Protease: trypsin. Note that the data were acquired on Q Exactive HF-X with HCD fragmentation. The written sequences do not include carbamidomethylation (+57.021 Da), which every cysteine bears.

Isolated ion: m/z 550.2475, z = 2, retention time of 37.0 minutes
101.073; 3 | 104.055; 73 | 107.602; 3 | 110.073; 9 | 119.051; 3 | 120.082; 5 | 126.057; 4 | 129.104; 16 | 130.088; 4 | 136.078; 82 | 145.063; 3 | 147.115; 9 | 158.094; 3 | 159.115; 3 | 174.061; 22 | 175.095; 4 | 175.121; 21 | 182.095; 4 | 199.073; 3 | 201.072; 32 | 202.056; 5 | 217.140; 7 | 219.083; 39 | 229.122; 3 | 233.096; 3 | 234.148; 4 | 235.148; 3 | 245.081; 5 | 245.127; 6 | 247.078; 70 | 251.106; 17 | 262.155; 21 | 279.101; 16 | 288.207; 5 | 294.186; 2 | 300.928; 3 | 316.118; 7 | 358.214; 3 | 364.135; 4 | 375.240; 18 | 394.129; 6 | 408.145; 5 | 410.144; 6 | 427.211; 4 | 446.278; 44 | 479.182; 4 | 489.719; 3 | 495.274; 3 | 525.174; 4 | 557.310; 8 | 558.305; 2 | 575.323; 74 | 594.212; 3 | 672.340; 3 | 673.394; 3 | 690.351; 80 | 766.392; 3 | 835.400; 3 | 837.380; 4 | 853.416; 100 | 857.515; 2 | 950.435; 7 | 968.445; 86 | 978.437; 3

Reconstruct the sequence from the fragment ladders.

Precursor m/z 550.2475, charge 2+, neutral mass 1098.480 Da.

y ladder as read from the C-terminus, with water plus a proton (19.018) as the base:
y1 175.121: +156.103 = R
y2 262.155: +87.034 = S
y3 375.240: +113.085 = L/I
y4 446.278: +71.038 = A
y5 575.323: +129.045 = E
y6 690.351: +115.028 = D
y7 853.416: +163.065 = Y
y8 968.445: +115.029 = D
End of the y ladder to MH+: 131.04 = M

The b ladder begins at 1.007 (a proton) and is read from the N-terminus:
b2 247.078: +246.071 = a gap that fits D + M (order open)
b3 410.144: +163.066 = Y
b4 525.174: +115.030 = D

So the match is MDYDEAISR, and its mass works out to 1098.465 Da. These steps cannot tell L from I.

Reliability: 99%
Peaks accounted for:
m/z 104.055: M immonium
m/z 136.078: Y immonium
m/z 158.094: y1-NH3
m/z 175.121: y1
m/z 219.083: a2
m/z 245.081: int DE
m/z 245.127: y2-NH3
m/z 247.078: b2
m/z 251.106: int DY-CO
m/z 262.155: y2
m/z 279.101: int DY
m/z 316.118: int DEA
m/z 358.214: y3-NH3
m/z 375.240: y3
m/z 394.129: int DYD
m/z 408.145: int YDE
m/z 410.144: b3
m/z 427.211: y7++
m/z 446.278: y4
m/z 479.182: int YDEA
m/z 525.174: b4
m/z 557.310: y5-H2O
m/z 575.323: y5
m/z 672.340: y6-H2O
m/z 690.351: y6
m/z 835.400: y7-H2O
m/z 853.416: y7
m/z 950.435: y8-H2O
m/z 968.445: y8